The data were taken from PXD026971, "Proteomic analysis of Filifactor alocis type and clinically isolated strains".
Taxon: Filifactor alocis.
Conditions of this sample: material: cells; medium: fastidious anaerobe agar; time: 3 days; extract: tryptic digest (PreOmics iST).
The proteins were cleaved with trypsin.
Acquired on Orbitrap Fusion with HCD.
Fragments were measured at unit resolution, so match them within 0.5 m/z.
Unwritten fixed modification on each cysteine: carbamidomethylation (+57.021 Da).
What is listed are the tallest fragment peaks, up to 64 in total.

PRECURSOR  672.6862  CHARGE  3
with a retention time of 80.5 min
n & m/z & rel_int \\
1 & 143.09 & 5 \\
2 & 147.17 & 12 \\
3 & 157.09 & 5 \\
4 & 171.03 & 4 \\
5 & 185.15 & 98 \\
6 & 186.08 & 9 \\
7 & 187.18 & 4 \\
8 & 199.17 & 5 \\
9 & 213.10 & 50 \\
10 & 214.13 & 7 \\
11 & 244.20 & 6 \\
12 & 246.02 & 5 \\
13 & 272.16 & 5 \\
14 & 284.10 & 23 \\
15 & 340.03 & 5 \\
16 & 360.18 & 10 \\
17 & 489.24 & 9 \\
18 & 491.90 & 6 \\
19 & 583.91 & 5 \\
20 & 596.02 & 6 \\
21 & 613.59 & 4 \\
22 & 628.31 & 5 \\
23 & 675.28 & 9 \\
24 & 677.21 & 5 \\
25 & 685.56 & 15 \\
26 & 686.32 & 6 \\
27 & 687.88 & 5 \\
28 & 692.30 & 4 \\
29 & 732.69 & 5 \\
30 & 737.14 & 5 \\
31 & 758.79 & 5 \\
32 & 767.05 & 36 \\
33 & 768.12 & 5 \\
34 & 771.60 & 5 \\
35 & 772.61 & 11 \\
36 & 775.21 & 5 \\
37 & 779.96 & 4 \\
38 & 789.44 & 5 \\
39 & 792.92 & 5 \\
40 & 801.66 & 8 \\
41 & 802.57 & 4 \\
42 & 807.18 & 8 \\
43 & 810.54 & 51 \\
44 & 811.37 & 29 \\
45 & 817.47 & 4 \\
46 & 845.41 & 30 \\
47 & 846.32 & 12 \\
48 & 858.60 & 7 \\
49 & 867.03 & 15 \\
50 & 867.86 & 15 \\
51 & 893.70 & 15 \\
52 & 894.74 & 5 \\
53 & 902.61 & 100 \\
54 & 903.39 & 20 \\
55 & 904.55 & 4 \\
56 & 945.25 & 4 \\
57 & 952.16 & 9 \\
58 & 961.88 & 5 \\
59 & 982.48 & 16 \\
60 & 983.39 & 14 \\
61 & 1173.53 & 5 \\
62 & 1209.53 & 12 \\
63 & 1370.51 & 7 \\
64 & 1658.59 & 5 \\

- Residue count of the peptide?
  Peptide length = 17 residues.

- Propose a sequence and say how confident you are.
    LVALSYCNLHGLWENVK (99%)

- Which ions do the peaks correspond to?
  147.17 -> y1, 185.15 -> a2, 213.10 -> b2, 246.02 -> y2, 284.10 -> b3, 360.18 -> y3, 489.24 -> y4, 491.90 -> y8++, 675.28 -> y5, 685.56 -> y11++, 767.05 -> y12++, 789.44 -> b7-H2O, 810.54 -> y13++, 845.41 -> y7, 846.32 -> y7 isotope, 867.03 -> y14++, 893.70 -> y15-H2O++ or y15-NH3++, 902.61 -> y15++, 952.16 -> y16++, 982.48 -> y8, 1209.53 -> y10

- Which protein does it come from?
  Desulfoferrodoxin ferrous iron-binding domain protein (HMPREF0389_00796, D6GQ21), residues 103 to 119.

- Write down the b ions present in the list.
  b2 and b3.

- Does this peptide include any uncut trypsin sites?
  Zero.

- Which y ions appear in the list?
  y1, y2, y3, y4, y5, y7, y8, y10, y11, y12, y13, y14, y15 and y16.